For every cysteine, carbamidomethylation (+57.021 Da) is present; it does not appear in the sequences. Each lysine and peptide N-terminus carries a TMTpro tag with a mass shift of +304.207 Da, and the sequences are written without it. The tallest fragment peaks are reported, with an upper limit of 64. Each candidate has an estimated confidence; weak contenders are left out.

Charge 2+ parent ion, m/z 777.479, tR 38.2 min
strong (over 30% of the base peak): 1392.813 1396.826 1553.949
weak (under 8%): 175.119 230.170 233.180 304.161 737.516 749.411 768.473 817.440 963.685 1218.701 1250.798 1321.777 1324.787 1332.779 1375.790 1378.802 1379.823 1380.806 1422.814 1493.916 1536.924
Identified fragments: precursor = 1553.949, y2 = 304.161, y1 = 175.119, b6 = 1250.798, precursor-H2O 2+ = 768.473, b1 = 737.516, y7 = 817.440, b3 = 963.685
Candidates, best first: {"KLLSAEER": "high"}
Mods: only the fixed ones
Monoisotopic mass: 1552.9434 Da
Share of listed intensity explained: 50%
Order not fixed by the main ion series: S4-E6

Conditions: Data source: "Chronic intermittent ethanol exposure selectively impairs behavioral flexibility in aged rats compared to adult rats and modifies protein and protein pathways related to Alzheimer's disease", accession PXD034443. This one is from Rattus norvegicus. Sample details: material: hippocampus; time: aged (70 weeks old at start); tmt mix: ethanol gavage and water gavage rats; fraction: 11. Protease used: trypsin. Note that the instrument was Q Exactive HF.